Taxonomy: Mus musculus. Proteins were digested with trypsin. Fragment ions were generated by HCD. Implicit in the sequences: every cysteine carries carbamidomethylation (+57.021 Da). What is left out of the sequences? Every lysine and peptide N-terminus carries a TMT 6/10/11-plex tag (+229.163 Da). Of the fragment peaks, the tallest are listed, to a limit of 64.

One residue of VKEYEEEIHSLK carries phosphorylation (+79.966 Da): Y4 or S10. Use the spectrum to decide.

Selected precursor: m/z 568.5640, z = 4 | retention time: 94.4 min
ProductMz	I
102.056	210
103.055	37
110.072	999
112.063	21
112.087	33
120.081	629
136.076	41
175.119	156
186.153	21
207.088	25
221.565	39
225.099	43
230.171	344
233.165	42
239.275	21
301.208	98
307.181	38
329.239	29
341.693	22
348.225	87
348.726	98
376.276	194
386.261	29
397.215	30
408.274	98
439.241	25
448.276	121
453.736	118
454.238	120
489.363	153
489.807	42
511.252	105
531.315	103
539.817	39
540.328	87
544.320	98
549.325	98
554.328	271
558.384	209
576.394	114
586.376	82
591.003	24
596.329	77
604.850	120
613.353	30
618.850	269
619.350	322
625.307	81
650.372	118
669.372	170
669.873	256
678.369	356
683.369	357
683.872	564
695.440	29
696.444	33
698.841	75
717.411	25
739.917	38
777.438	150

S10 carries the modification: VKEYEEEIHS[+79.9663]LK. The modification must be on S10, not on Y4, to fit b5++ at 554.328, b6++ at 618.850 and b7++ at 683.369.

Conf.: 99%
Peak identities: {"102.06": "imm. E", "110.07": "imm. H", "136.08": "imm. Y", "230.17": "whole tag", "329.24": "b1", "348.23": "y4-H3PO4++", "376.28": "y1", "397.22": "y4++", "408.27": "b3++", "489.36": "y2", "489.81": "b4++", "554.33": "b5++", "558.38": "y3-H3PO4", "618.85": "b6++", "619.35": "b6++ isotope", "650.37": "KEY internal", "683.37": "b7++", "683.87": "b7++ isotope", "695.44": "y4-H3PO4", "739.92": "b8++"}